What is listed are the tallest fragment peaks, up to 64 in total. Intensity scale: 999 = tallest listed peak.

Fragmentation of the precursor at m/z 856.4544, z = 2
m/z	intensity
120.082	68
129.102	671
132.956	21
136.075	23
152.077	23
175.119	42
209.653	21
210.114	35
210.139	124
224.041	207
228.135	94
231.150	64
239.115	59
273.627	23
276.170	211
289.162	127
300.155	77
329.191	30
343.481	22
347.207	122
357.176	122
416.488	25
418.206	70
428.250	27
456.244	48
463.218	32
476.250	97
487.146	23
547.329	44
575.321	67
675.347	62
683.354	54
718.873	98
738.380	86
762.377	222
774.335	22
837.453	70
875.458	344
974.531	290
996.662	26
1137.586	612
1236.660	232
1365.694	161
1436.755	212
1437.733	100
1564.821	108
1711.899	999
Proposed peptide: FKAEVYVLSKEEGGR
Assignment confidence: confident
Mods: none | Calculated monoisotopic mass: 1710.8941 Da | Error: +0.1 ppm | Protein match: Elongation factor Tu (tuf, P33166) | Position in protein: 307-321 | Organism: Bacillus subtilis | Residues whose order the peaks leave open: K10-E11
Fragment matches: 175.119: y(1)+ +R; 289.162: y(3)+ +GG; 418.206: y(4)+ +E; 675.347: y(6)+ +KE; 762.377: y(7)+ +S; 875.458: y(8)+ +L; 974.531: y(9)+ +V; 1137.586: y(10)+ +Y; 1236.660: y(11)+ +V; 1365.694: y(12)+ +E; 683.354: y(12)++; 1436.755: y(13)+ +A; 718.873: y(13)++; 1564.821: y(14)+ +K; 276.170: b(2)+ +FK; 347.207: b(3)+ +A; 476.250: b(4)+ +E; 575.321: b(5)+ +V; 738.380: b(6)+ +Y; 837.453: b(7)+ +V; 329.191: b(3)-H2O+; 1711.899: precursor+; 300.155: internal-AEV; 428.250: internal-KAEV; 463.218: internal-AEVY; 120.082: immonium F; 136.075: immonium Y

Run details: Sample origin: Bacillus subtilis subsp. subtilis str. 168. The digest was prepared with trypsin. Analysis was carried out on Q Exactive.